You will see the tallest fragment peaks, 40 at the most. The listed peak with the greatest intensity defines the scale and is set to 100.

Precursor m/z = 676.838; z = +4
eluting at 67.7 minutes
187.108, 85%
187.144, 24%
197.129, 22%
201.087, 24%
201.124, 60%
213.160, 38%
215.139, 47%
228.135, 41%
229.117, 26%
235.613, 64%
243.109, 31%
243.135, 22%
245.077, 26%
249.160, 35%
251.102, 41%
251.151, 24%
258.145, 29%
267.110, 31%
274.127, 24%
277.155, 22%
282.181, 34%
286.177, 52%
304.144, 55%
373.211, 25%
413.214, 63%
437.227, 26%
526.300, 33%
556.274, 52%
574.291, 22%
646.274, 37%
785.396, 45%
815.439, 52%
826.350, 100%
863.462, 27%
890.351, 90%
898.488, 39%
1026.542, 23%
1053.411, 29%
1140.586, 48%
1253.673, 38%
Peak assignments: 258.145 (y2-H2O), 286.177 (internal SVV), 304.144 (b2), 413.214 (y3), 526.300 (y4), 646.274 (b5), 785.396 (y6), 826.350 (b7-CH4SO), 890.351 (b7), 898.488 (y7), 1026.542 (y8), 1053.411 (b8), 1140.586 (y9), 1253.673 (y10)
Best match: RM[+15.9949]PC[+71.0371]AEDYLSVVLNQLC[+57.0215]VLHEK (fair)

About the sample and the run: Proteins were cut into peptides with trypsin. The data were collected using HCD fragmentation.